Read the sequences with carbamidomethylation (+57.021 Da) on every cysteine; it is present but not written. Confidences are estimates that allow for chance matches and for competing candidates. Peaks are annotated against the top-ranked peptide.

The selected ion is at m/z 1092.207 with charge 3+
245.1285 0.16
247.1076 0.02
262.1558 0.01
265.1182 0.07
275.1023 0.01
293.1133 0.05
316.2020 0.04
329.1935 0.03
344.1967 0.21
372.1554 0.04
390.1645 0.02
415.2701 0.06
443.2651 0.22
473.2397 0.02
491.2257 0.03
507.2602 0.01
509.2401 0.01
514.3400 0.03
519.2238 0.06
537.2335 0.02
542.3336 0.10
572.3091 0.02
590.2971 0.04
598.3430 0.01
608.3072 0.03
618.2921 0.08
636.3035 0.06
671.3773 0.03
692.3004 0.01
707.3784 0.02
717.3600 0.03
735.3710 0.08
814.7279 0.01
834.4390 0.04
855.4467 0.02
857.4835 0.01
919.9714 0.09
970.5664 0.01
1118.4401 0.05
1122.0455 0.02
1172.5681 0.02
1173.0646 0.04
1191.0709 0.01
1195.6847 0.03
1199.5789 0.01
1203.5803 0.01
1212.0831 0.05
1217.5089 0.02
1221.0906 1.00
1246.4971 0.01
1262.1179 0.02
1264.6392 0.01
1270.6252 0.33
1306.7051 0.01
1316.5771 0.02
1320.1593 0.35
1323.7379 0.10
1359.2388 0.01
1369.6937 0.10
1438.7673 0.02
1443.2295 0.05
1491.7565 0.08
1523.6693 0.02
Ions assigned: int PF 245.1285, a2 265.1182, b2-H2O 275.1023, b2 293.1133, y3 329.1935, int PFV 344.1967, b3-H2O 372.1554, b3 390.1645, int PFVV 443.2651, int YPFV 507.2602, a4 509.2401, b4-H2O 519.2238, b4 537.2335, int PFVVV 542.3336, y11(2+) 598.3430, a5 608.3072, b5-H2O 618.2921, b5 636.3035, a6 707.3784, b6-H2O 717.3600, b6 735.3710, b7 834.4390, y15(2+) 855.4467, y8 857.4835, y16(2+) 919.9714, y9 970.5664, y20(2+) 1122.0455, y21(2+) 1172.5681, y21(2+) 13C 1173.0646, y11 1195.6847, y22-H2O(2+) 1212.0831, y22(2+) 1221.0906, y23-NH3(2+) 1262.1179, y23(2+) 1270.6252, y12-NH3 1306.7051, y24(2+) 1320.1593, y12 1323.7379, y25(2+) 1369.6937, y13 1438.7673, y26(2+) 1443.2295, y27(2+) 1491.7565
Possible identities:
- EYPFVVVPTGTMDERDDQPQLSQLSLPGR 0.99
Modifications: none
Molecular formula: C143H224N38O48S
Monoisotopic mass: 3273.5976 Da
Cleavages seen: 16 of 28

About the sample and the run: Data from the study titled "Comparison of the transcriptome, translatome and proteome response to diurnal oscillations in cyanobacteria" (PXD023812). Material from Synechocystis sp. PCC 6803 substr. GT-I was analysed. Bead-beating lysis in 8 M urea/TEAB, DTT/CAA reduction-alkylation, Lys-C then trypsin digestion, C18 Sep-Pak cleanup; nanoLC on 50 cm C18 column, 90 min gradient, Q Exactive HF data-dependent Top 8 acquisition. Conditions of this sample: strain: PCC 6803 substrain GT-I; material: cells; medium: BG-11; setting: turbidostat photobioreactor, artificial day-night light regime, 7% CO2. Cleaved with trypsin. Acquisition details: instrument Q Exactive HF, fragmentation HCD.